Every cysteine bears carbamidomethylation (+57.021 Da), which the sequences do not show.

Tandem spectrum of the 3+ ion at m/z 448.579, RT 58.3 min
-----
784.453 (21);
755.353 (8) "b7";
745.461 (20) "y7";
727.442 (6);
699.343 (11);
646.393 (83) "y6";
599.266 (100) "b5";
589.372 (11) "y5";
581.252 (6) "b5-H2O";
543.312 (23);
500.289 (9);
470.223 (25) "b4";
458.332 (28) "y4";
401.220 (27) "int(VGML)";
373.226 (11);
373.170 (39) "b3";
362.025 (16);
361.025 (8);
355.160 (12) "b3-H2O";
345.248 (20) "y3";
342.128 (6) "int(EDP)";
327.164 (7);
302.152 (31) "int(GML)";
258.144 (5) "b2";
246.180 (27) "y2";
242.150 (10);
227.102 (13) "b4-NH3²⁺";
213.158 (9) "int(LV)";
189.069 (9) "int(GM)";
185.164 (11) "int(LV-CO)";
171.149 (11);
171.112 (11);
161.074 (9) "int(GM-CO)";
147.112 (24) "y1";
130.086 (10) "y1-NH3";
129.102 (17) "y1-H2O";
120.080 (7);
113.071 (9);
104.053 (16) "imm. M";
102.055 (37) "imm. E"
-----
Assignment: KEDPEVGMLVVK
Estimated probability: 0.99
Lower-ranked matches: none
Modifications: none; Elemental formula: C59H102N14O19S; From protein: phosphoribosylformylglycinamidine synthase (AXG93_2015s1190, A0A176W4C9); Location: 551-562; Organism: Marchantia polymorpha

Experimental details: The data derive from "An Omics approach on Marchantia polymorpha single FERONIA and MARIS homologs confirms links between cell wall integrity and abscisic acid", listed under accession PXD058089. Sample: Marchantia polymorpha. The sample: run type: fraction series; material: thallus with rhizoids; pooled conditions: Tak-1, Tak-2, Mpfer-1, Mpmri-1; extract: strong cation exchange fractionation; fraction: SCX fraction 7. The peptides result from digestion with trypsin. Instrument: Q Exactive Plus (fragmentation by HCD).